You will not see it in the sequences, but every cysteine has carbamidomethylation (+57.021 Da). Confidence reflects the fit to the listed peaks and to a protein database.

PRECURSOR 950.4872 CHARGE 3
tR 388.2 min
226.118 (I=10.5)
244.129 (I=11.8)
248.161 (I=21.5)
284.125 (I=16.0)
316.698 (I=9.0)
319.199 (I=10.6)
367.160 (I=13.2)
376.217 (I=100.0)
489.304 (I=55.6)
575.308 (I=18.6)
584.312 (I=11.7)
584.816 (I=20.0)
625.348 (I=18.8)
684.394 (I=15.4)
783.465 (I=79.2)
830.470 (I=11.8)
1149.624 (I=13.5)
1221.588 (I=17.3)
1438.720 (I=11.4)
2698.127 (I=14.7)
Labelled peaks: 248.161 is y2, 284.125 is internal PAD, 319.199 is y3, 376.217 is y4, 489.304 is y5, 575.308 is b11-H2O²⁺, 584.312 is b11²⁺, 625.348 is b12-NH3²⁺, 684.394 is b6, 783.465 is b7, 1149.624 is b11-H2O, 1221.588 is y11
Top hit: ALLEKEVPADTVFSQDEM[+15.9949]IDIIGATK
Assignment confidence: probable
PTMs: oxidation on M18
Calculated mass: 2848.4416 Da
Precursor mass error: -0.6 ppm
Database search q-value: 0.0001
Source protein: 60S ribosomal protein L3 (TRIADDRAFT_63703, B3RMI6)
Measured neutral mass: 2848.440 Da
Residues the ladder does not order: A1-E6, P8-T11, V12-Q15, D16-I21, T25-K26

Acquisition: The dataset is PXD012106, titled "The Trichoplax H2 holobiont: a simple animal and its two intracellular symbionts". Sample source (organism): Trichoplax sp. H2. The sample: material: whole animals. Proteolysis was carried out with trypsin. Mass spectrometer: Q Exactive. Fragmentation method: HCD.